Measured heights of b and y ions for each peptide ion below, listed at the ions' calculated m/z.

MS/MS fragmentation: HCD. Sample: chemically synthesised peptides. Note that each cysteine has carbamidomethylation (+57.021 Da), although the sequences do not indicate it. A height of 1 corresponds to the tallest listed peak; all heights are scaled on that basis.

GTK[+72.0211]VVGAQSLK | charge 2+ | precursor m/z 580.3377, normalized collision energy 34
<mz>702.414</mz><i>1.000</i> "y7"
<mz>801.483</mz><i>0.702</i> "y8"
<mz>603.346</mz><i>0.693</i> "y6"
<mz>359.193</mz><i>0.380</i> "b3"
<mz>347.229</mz><i>0.168</i> "y3"
<mz>1001.599</mz><i>0.138</i> "y9"
<mz>458.261</mz><i>0.124</i> "b4"
<mz>147.113</mz><i>0.106</i> "y1"
<mz>546.325</mz><i>0.089</i> "y5"
<mz>475.287</mz><i>0.073</i> "y4"
<mz>260.197</mz><i>0.059</i> "y2"
<mz>159.076</mz><i>0.056</i> "b2"
<mz>501.303</mz><i>0.041</i> "y9++"
<mz>685.388</mz><i>0.028</i> "b7"
<mz>401.245</mz><i>0.022</i> "y8++"
<mz>557.329</mz><i>0.013</i> "b5"

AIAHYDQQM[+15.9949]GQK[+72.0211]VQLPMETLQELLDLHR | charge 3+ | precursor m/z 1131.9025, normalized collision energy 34
<mz>1131.489</mz><i>1.000</i> "b10"
<mz>1594.826</mz><i>0.597</i> "y13"
<mz>175.119</mz><i>0.462</i> "y1"
<mz>730.335</mz><i>0.218</i> "b12++"
<mz>425.262</mz><i>0.211</i> "y3"
<mz>927.432</mz><i>0.203</i> "b8"
<mz>1259.547</mz><i>0.190</i> "b11"
<mz>895.500</mz><i>0.129</i> "y7"
<mz>393.224</mz><i>0.123</i> "b4"
<mz>1136.642</mz><i>0.116</i> "y9"
<mz>1074.467</mz><i>0.110</i> "b9"
<mz>540.289</mz><i>0.094</i> "y4"
<mz>312.178</mz><i>0.087</i> "y2"
<mz>1023.558</mz><i>0.083</i> "y8"

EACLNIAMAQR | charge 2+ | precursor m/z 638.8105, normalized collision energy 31
<mz>576.292</mz><i>1.000</i> "y5"
<mz>803.419</mz><i>0.731</i> "y7"
<mz>175.119</mz><i>0.607</i> "y1"
<mz>689.376</mz><i>0.464</i> "y6"
<mz>505.255</mz><i>0.322</i> "y4"
<mz>916.503</mz><i>0.293</i> "y8"
<mz>374.215</mz><i>0.225</i> "y3"
<mz>361.118</mz><i>0.174</i> "b3"
<mz>303.178</mz><i>0.147</i> "y2"
<mz>201.087</mz><i>0.143</i> "b2"
<mz>1076.534</mz><i>0.136</i> "y9"
<mz>474.202</mz><i>0.134</i> "b4"
<mz>538.771</mz><i>0.033</i> "y9++"
<mz>1102.502</mz><i>0.018</i> "b10"
<mz>974.443</mz><i>0.015</i> "b9"
<mz>574.289</mz><i>0.004</i> "y10++"